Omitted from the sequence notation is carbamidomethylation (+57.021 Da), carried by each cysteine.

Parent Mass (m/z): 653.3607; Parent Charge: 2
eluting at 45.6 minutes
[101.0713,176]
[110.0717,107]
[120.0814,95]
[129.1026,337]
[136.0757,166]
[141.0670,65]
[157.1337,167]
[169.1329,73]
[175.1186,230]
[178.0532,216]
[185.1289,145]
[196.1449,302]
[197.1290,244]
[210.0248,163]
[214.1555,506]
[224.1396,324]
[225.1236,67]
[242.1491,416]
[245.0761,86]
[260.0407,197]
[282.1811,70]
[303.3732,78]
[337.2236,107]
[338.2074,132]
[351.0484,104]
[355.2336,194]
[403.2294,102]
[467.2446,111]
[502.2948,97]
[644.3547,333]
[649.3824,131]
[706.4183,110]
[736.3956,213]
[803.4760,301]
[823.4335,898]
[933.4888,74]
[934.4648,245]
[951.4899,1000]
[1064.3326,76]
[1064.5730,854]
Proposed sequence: QLIQSSFVVER, probability 99%
Modified residues: none
Precursor error: -1.5 ppm
Cleavages seen: 7 of 10
From protein: Signal transducer and activator of transcription 1-alpha/beta (STAT1, P42224)
Position in protein: 311-321
Precursor neutral mass: 1304.707 Da
Interpreted peaks: 101.0713 a1, 120.0814 imm(F), 175.1186 y1, 214.1555 a2, 224.1396 b2-18, 225.1236 b2-17, 242.1491 b2, 337.2236 b3-18, 338.2074 b3-17, 355.2336 b3, 403.2294 y3, 467.2446 y8-18(2+), 502.2948 y4, 644.3547 prec-18(2+), 736.3956 y6, 823.4335 y7, 933.4888 y8-18, 934.4648 y8-17, 951.4899 y8, 1064.5730 y9

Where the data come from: Protein cleavage by trypsin. Measured on Q Exactive (HCD).